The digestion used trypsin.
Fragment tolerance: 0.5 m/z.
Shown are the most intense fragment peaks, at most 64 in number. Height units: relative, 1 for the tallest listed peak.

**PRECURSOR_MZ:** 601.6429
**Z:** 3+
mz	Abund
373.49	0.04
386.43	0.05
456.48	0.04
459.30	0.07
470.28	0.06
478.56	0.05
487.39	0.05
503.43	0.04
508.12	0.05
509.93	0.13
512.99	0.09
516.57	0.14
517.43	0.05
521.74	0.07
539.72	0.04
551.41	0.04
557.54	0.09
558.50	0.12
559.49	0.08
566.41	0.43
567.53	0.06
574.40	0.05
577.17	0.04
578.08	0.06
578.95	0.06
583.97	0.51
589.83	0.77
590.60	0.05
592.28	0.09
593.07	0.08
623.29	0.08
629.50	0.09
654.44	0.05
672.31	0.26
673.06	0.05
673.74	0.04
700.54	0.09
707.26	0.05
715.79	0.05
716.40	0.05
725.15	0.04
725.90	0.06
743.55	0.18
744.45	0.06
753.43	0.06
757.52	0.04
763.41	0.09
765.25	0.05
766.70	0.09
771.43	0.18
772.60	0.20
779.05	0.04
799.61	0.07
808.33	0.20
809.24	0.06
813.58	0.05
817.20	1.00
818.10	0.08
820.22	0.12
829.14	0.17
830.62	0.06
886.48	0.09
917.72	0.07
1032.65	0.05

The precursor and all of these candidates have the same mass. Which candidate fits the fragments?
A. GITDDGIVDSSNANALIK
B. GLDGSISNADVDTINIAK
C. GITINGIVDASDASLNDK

GITDDGIVDSSNANALIK, choice A.

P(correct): 0.99
Explained peaks: 373.49: y3, 459.30: y9++, 557.54: y11-H2O++, 558.50: y5, 566.41: y11++, 629.50: y6, 654.44: b7-H2O, 672.31: b7, 743.55: y7, 744.45: y7 13C, 753.43: b8-H2O, 763.41: b16-H2O++, 766.70: y15++, 771.43: b8, 772.60: b16++, 813.58: y8-NH3, 817.20: y16++, 820.22: b17-H2O++, 829.14: b17++, 830.62: y8, 886.48: b9, 917.72: y9, 1032.65: y10